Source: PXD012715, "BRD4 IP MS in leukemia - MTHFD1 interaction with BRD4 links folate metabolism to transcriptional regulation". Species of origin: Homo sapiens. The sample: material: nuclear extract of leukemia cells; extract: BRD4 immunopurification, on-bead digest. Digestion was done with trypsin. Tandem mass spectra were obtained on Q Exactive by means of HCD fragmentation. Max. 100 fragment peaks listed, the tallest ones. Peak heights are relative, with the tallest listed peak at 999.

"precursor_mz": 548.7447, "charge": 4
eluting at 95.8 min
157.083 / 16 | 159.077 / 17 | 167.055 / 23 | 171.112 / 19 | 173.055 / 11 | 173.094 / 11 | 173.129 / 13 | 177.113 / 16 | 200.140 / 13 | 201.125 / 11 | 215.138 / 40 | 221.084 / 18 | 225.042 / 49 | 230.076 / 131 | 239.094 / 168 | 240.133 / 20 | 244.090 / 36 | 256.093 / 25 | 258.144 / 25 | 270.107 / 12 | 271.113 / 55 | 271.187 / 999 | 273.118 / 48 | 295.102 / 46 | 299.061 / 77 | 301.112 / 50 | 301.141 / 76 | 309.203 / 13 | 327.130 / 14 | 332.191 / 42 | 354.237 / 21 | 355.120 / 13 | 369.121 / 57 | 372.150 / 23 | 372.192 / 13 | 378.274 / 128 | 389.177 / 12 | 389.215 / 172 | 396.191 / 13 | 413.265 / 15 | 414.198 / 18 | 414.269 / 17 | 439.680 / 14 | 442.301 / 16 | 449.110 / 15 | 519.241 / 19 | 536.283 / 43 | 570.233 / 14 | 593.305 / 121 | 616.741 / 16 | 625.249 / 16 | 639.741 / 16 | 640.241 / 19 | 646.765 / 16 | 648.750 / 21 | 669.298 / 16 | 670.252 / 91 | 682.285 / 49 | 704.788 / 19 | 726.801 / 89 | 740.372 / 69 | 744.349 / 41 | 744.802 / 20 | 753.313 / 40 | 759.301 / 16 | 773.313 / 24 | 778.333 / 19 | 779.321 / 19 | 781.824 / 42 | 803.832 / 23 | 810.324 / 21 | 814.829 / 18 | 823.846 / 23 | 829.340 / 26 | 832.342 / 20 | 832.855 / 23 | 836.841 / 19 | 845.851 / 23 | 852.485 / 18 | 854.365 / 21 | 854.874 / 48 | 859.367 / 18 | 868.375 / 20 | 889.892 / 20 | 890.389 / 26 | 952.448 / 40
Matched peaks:
332.191	y3 +GQK
389.215	y4 +G
536.283	y5 +F
593.305	y6 +G
740.372	y7 +F
646.765	y12++
753.313	y14++ +VN
854.365	y16++ +TT
889.892	y17++ +A
171.112	b2 +IG
414.198	b5 +GDA
258.144	y2-NH3
372.192	y4-NH3
744.802	y14-NH3++
845.851	y16-NH3++
396.191	b5-H2O
200.140	a3
890.389	y17++ 13C
Likeliest peptide: IGGDAATTVNNSTPDFGFGGQK with a calcium ion in place of two protons (+37.947 Da); the site is not settled, 0.90
Source protein: Far upstream element-binding protein 2 (KHSRP, Q92945) | Precursor neutral mass: 2190.950 Da